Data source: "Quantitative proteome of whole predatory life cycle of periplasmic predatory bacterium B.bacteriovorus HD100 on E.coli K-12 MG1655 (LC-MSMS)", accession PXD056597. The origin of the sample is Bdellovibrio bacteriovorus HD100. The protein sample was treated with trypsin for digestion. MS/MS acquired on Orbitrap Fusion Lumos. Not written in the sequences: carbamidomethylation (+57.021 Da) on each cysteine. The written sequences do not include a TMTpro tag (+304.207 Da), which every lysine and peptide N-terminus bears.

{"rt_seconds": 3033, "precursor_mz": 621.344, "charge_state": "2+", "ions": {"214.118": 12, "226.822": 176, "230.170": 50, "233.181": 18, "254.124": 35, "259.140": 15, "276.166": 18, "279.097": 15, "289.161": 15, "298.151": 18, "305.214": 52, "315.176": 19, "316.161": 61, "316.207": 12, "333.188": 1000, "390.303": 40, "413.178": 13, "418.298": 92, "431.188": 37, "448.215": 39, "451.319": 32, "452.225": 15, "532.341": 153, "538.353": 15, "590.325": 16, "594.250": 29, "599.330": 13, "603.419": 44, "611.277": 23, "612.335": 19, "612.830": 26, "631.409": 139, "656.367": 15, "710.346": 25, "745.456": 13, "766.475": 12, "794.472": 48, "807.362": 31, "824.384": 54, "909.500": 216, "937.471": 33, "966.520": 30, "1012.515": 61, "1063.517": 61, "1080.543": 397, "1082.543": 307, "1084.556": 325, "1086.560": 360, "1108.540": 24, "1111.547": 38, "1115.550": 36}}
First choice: LNVYDGTR
Conf.: 0.98
Molecular formula: C48[13C]7H89N13[15N]2O17
Monoisotopic mass: 1240.6736 Da
Backbone bonds with an ion: 6 of 7
Source protein: Cis/trans isomerase (cti, Q6MMH8)
Protein's organism: Bdellovibrio bacteriovorus
Precursor neutral mass: 1240.673 Da
Fragment annotation: 276.166 = y2, 333.188 = y3, 448.215 = y4, 611.277 = y5, 710.346 = y6, 824.384 = y7, 418.298 = b1, 532.341 = b2, 631.409 = b3, 794.472 = b4, 909.500 = b5, 966.520 = b6, 259.140 = y2-NH3, 315.176 = y3-H2O, 316.161 = y3-NH3, 431.188 = y4-NH3, 594.250 = y5-NH3, 807.362 = y7-NH3, 390.303 = a1, 603.419 = a3, 766.475 = a4, 612.335 = precursor-H2O 2+, 612.830 = precursor-NH3 2+, 214.118 = int NV, 279.097 = int YD, 305.214 = tag ion